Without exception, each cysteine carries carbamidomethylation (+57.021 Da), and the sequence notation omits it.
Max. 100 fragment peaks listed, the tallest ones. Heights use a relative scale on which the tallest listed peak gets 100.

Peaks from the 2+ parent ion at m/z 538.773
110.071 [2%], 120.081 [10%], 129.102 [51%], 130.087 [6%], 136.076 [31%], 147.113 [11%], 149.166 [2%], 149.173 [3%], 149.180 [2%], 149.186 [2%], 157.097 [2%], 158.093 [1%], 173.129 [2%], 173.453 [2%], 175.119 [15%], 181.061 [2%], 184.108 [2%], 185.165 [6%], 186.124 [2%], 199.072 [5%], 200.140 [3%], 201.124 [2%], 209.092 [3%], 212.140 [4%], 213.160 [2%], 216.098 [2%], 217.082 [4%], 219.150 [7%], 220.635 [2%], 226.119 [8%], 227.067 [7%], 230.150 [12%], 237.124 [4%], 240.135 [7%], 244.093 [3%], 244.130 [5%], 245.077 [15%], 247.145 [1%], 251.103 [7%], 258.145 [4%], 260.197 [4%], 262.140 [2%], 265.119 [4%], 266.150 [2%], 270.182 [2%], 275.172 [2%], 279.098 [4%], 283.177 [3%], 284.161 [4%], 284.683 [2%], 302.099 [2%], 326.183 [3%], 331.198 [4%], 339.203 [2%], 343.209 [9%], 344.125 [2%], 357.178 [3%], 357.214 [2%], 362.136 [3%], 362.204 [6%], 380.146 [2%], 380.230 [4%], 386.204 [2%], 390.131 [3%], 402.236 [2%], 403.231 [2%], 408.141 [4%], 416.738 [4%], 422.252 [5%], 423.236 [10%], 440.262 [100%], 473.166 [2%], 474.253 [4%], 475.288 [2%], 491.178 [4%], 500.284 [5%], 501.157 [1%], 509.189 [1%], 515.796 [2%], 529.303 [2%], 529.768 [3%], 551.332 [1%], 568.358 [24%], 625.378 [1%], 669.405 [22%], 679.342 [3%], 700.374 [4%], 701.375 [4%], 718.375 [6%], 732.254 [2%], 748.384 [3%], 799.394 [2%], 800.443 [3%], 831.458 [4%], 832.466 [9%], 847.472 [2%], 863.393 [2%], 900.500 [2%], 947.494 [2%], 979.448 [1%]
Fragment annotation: 136.076 Imm-Y; 158.093 y1-NH3; 175.119 y1; 212.140 TK-H2O internal; 217.082 a2; 220.635 y4++; 227.067 b2-H2O; 230.150 TK internal; 237.124 YT-CO internal; 245.077 b2; 251.103 DY-CO internal; 265.119 YT internal; 266.150 PPA internal; 279.098 DY internal; 284.683 y5++; 326.183 y3-NH3; 343.209 y3; 380.146 a3; 390.131 b3-H2O; 408.141 b3; 416.738 y7++; 422.252 y4-H2O; 423.236 y4-NH3; 440.262 y4; 474.253 y8++; 491.178 b4-H2O; 509.189 b4; 529.768 precursor-H2O++; 551.332 y5-NH3; 568.358 y5; 669.405 y6; 832.466 y7; 947.494 y8
Best candidate: EDYTKPPAR
Chance of being right: 0.99
Formula: C47H73N13O16
Intensity explained: 55%
Precursor neutral mass: 1075.531 Da
Stretches of unproven order: P7-A8

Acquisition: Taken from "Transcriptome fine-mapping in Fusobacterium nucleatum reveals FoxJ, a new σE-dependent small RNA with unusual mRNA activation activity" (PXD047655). The sample was prepared from Fusobacterium nucleatum subsp. nucleatum ATCC 23726. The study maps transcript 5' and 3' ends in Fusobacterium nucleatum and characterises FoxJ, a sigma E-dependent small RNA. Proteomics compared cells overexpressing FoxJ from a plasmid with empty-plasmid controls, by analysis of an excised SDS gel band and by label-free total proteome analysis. Experimental condition: strain: ATCC 23726; material: cells; genome: NZ_CP028109.1. The peptides come from proteins digested with trypsin. Fragmentation: HCD; instrument: Orbitrap Fusion.